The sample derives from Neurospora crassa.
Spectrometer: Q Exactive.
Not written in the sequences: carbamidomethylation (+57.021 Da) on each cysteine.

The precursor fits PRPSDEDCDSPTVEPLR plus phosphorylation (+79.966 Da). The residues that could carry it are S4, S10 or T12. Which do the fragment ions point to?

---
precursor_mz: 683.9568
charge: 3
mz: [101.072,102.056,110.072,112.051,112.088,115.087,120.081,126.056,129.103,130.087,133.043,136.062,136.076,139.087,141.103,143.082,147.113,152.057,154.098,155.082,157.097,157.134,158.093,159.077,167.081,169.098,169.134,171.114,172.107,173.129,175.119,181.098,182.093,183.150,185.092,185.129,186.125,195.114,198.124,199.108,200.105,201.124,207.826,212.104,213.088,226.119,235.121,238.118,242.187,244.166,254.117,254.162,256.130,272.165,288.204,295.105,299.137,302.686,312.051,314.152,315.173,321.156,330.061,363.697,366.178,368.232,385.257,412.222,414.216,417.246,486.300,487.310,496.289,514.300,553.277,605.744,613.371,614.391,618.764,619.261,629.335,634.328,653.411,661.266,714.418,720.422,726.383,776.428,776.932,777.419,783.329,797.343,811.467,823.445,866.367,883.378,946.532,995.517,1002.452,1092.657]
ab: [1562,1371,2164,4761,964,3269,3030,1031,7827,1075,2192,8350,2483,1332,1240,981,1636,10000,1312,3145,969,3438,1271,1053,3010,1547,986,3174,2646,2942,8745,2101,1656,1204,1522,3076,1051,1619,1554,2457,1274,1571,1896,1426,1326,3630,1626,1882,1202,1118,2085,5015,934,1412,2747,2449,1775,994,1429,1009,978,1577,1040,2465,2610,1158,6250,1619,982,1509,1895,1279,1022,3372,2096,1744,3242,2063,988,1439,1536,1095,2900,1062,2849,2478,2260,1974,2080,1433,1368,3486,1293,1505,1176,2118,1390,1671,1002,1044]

S10, not T12, is consistent with y6 at 714.418 and y7 at 811.467. The fragment evidence, b5 at 553.277 and b7 at 797.343, agrees with S10 but not with S4. Site assignment: S10 (PRPSDEDCDS[+79.9663]PTVEPLR).

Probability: 0.99
Fragment matches: immonium E = 102.06 | immonium R-NH3 = 112.09 | immonium C(cam) = 133.04 | y1-NH3 = 158.09 | y1 = 175.12 | b2 = 254.16 | y2 = 288.20 | y3-NH3 = 368.23 | y3 = 385.26 | y4-H2O = 496.29 | y4 = 514.30 | b5 = 553.28 | y5 = 613.37 | y6 = 714.42 | b7 = 797.34 | y7 = 811.47 | y9-H3PO4 = 995.52